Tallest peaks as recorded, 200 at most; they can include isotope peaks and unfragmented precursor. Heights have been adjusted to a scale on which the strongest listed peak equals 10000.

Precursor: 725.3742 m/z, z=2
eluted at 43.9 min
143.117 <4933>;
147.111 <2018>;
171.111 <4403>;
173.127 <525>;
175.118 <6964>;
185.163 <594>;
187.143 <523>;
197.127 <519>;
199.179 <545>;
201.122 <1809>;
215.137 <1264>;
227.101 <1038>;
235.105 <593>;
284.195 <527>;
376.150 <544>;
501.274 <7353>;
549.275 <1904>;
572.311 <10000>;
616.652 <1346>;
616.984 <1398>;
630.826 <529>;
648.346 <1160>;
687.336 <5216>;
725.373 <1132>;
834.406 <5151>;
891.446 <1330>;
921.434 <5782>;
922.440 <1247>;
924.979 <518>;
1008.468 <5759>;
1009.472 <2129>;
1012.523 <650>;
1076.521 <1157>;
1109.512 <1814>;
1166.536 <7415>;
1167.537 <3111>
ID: GILGTSSFDAPGTAR
ID confidence: confident
Modified residues: none
Molecular formula: C62H100N18O22
Calculated monoisotopic mass: 1448.7260 Da
Precursor error: +5.4 ppm
Bond coverage: 10 of 14
Fragment matches: 143.12 a2 | 171.11 b2 | 175.12 y1 | 235.11 int. SF | 284.20 b3 | 501.27 y5 | 572.31 y6 | 687.34 y7 | 834.41 y8 | 921.43 y9 | 922.44 y9 M+1 | 1008.47 y10 | 1009.47 y10 M+1 | 1109.51 y11 | 1166.54 y12 | 1167.54 y12 M+1

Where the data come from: Proteolytic enzyme: trypsin. MS/MS acquired on Q Exactive HF.